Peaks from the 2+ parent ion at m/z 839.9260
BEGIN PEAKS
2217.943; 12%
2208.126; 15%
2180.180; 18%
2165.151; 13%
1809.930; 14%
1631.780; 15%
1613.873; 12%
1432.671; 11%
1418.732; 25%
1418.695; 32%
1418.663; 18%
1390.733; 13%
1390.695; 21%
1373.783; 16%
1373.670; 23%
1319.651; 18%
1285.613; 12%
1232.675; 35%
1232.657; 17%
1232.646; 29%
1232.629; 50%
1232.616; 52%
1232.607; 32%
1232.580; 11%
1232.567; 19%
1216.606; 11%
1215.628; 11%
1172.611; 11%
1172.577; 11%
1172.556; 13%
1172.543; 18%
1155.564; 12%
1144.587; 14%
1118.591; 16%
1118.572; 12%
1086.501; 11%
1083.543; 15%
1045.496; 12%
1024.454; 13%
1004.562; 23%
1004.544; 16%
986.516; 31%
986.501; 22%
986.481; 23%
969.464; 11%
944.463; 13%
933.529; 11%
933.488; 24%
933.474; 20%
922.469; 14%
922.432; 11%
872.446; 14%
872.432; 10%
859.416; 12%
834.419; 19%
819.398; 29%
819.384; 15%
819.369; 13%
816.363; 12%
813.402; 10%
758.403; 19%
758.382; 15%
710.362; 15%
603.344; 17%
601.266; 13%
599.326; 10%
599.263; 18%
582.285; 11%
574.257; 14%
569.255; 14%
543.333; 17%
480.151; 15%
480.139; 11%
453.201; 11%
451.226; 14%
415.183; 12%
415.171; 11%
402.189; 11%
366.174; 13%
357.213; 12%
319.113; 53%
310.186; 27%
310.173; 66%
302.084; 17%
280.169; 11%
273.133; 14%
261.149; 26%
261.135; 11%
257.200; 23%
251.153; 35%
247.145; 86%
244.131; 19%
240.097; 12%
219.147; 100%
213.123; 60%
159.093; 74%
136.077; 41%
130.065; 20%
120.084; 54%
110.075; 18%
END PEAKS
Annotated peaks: 261.149: y2, 247.145: b2, 603.344: b5, 834.419: b8, 933.488: b9, 1004.544: b10, 1118.591: b11, 1232.629: b12, 1418.695: b13, 986.516: b10-H2O, 219.147: a2, 244.131: internal GSV, 357.213: internal LDK, 415.171: internal NNW, 159.093: immonium W
Best candidate: FVLDKSGSVANNWIE, near certain
Theoretical neutral mass: 1677.8362 Da; Precursor mass error: +0.7 ppm; Cleavages seen: 8 of 14; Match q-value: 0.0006; Neutral mass: 1677.837 Da

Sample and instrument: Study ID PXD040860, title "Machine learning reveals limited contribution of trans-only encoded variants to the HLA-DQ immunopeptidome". Organism: Homo sapiens. Conditions of this sample: run type: fraction series; strain: IHW09090; material: HLA-homozygous B lymphoblastoid cells; medium: RPMI with 15% fetal bovine serum and sodium pyruvate; extract: HLA-DQ-bound peptides (SPVL3 antibody affinity eluate); fraction: RP-HPLC fraction 23. Peptides analyzed as is, no protease digest. Run on TripleTOF 5600.